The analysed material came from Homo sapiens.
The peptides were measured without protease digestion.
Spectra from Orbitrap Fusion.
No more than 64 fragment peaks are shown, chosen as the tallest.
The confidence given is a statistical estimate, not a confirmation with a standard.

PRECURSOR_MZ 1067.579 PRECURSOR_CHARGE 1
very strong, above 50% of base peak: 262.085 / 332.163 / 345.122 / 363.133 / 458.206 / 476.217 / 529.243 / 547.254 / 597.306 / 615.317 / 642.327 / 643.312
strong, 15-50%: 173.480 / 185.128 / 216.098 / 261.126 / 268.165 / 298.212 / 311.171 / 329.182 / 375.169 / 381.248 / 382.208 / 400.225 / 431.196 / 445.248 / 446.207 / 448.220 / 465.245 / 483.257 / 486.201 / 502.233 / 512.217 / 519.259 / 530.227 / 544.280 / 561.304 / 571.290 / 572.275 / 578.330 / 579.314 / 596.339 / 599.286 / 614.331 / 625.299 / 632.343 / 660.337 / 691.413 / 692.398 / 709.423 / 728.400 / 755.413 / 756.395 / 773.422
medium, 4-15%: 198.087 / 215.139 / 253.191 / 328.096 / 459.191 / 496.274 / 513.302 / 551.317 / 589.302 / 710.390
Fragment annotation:
b2: 185.128
b3: 332.163
b4: 446.207
b5: 547.254
b6: 660.337
b7: 773.422
b3-CH4SO: 268.165
b4-CH4SO: 382.208
b5-CH4SO: 483.257
b5-H2O: 529.243
b5-NH3: 530.227
b6-CH4SO: 596.339
b6-H2O: 642.327
b6-NH3: 643.312
b7-CH4SO: 709.423
b7-H2O: 755.413
b7-NH3: 756.395
a5: 519.259
a6: 632.343
int(NTL-H2O): 311.171
int(NTL): 329.182
int(M[Oxidation]NT-H2O): 345.122
int(M[Oxidation]NT): 363.133
int(LM[Oxidation]N): 375.169
int(LM[Oxidation]NT): 476.217
Best hit: ALM[Oxidation]NTLLYL
Assignment confidence: confident, 99%
Modified residues: oxidation on M3; Chemical formula: C49H82N10O14S; Calculated mass: 1066.5733 Da; Intensity explained: 50%; Cleavages seen: 6 of 8; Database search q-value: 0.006; Order taken from the database: A1-L2, Y8-L9